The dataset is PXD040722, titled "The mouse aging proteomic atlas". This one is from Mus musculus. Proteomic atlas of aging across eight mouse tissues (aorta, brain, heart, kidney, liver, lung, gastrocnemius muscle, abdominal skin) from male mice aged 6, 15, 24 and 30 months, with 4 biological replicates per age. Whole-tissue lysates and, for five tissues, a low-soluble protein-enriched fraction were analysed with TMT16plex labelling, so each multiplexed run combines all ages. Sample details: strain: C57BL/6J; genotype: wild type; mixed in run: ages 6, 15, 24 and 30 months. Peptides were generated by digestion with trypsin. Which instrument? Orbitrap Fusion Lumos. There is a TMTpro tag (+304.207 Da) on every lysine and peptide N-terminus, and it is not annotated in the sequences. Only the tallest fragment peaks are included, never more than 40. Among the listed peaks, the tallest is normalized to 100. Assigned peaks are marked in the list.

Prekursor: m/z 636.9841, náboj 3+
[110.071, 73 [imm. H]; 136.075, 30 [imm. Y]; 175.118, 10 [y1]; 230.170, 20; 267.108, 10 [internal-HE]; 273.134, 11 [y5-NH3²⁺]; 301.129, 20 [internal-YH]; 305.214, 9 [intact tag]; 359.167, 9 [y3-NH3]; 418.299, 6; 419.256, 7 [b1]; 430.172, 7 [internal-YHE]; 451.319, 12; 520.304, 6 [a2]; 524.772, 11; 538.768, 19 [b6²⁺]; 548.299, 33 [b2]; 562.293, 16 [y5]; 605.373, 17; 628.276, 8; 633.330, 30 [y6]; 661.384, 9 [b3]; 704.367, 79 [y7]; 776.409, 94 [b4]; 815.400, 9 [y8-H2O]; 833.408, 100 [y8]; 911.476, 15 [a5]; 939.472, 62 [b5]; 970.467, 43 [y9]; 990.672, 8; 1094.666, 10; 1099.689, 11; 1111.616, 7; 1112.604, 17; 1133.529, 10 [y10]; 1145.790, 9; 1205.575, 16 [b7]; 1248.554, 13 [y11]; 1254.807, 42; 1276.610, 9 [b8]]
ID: NELDYHEAASVNSR (99%)
Chemical formula: C74[13C]7H126N22[15N]2O29
Error: +0.3 ppm
Intensity explained: 81%
Precursor neutral mass: 1907.930 Da
Cleavage: one end was not made by the enzyme
Stretches of unproven order: S10-S13